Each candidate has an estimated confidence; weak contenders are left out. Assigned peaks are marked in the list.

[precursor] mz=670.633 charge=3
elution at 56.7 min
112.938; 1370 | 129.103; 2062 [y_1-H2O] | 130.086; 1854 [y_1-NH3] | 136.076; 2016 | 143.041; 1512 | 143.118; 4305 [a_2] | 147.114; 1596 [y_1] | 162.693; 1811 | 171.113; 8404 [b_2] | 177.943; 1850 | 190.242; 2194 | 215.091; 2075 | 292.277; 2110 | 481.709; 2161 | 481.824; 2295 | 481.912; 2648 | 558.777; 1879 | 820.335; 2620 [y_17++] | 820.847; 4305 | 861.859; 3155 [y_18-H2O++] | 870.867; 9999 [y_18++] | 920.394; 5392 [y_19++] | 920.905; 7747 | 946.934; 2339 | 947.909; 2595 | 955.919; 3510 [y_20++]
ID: VAVTSSSSSSSSSSSIPSAEK with a calcium ion in place of two protons (+37.947 Da); the site is not settled
Conf.: 40%

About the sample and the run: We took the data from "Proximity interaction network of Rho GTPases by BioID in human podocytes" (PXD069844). The sample is from Homo sapiens. The enzyme used for digestion was trypsin. MS used: Orbitrap Fusion.